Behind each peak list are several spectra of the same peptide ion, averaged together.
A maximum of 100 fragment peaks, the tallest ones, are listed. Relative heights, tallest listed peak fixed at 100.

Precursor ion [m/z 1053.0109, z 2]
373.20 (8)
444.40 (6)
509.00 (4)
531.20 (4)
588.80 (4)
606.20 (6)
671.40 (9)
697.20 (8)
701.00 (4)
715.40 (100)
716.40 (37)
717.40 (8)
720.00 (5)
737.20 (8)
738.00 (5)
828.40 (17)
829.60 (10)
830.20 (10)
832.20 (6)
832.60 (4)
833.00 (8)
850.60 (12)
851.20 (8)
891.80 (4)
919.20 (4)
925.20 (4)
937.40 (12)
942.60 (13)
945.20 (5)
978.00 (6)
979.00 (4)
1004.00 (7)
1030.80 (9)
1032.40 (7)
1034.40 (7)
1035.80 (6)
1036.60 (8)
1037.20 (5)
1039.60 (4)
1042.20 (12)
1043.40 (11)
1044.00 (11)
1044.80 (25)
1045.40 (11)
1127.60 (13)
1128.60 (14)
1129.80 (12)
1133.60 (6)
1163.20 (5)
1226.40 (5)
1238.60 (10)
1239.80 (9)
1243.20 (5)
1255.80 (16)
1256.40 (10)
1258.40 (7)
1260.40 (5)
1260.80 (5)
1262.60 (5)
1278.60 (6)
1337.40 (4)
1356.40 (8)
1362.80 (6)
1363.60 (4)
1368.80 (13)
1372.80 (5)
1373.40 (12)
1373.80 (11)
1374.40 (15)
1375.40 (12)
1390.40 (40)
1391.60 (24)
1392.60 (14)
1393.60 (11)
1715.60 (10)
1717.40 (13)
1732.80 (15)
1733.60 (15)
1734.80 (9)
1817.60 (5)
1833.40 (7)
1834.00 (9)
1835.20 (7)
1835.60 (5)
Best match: SEYEDILQANNLPSSATPR 99%
Formula: C89H141N25O34 | Calculated monoisotopic mass: 2104.0073 Da | Intensity explained: 46% | Residues the ladder does not order: S1-E2, Y3-I6, A9-N10, P13-S14, P18-R19
Fragment matches: 715.40 (y7), 1390.40 (b12), 716.40 (y7 isotope), 1391.60 (b12 isotope), 828.40 (y8), 1255.80 (y12), 1732.80 (b16), 1368.80 (y13), 942.60 (y9), 1127.60 (y11), 850.60 (b7), 1044.00 (p-H2O++), 829.60 (y8 isotope), 1238.60 (y12-NH3), 1834.00 (b17), 737.20 (b6), 373.20 (y3), 1032.40 (b9-NH3), 1835.20 (b17 isotope), 444.40 (y4), 606.20 (b5-H2O), 832.20 (b7-H2O), 1372.80 (b12-H2O), 945.20 (y17++), 1039.60 (y10-NH3), 531.20 (y5)

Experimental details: The sample analysed here came from Danio rerio. Fragmentation was carried out by CID. Fragment tolerance: 0.5 m/z.